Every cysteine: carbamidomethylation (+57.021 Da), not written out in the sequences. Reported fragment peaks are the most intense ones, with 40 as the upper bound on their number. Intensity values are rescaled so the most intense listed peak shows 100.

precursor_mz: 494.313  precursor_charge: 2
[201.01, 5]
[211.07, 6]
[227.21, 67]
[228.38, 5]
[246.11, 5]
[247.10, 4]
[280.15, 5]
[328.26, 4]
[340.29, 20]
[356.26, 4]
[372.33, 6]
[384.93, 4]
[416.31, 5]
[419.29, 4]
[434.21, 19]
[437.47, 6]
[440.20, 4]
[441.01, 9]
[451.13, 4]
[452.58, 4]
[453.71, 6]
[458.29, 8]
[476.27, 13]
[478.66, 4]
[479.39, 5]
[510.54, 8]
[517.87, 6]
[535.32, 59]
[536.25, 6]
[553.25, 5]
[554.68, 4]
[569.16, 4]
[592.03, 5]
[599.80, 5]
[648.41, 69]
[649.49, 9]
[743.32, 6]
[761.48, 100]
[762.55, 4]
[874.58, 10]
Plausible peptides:
* LLLLTSTAR 99%
Modifications: none; Matched intensity: 71%; Cleavages seen: 6 of 8; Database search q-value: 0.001; From protein: Lipid scramblase CLPTM1L (CELE_T13H5.8, Q95QB1); Protein positions: 254-262
Ion assignments: 246.11 y(2); 434.21 y(4); 535.32 y(5); 648.41 y(6); 761.48 y(7); 874.58 y(8); 227.21 b(2); 340.29 b(3); 416.31 y(4)-H2O; 536.25 y(5) M+1; 649.49 y(6) M+1; 762.55 y(7) M+1

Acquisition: Species sampled: Caenorhabditis elegans. The sample: strain: N2; genotype: wild type; material: whole worms; time: young adult; extract: amyloid enrichment (water-recovered, NaCl-precipitated insoluble fraction). Enzyme used for proteolysis: trypsin. Tandem mass spectra were obtained on Orbitrap Fusion Lumos by means of HCD fragmentation. Fragment masses are of low resolution, good to about 0.5 m/z.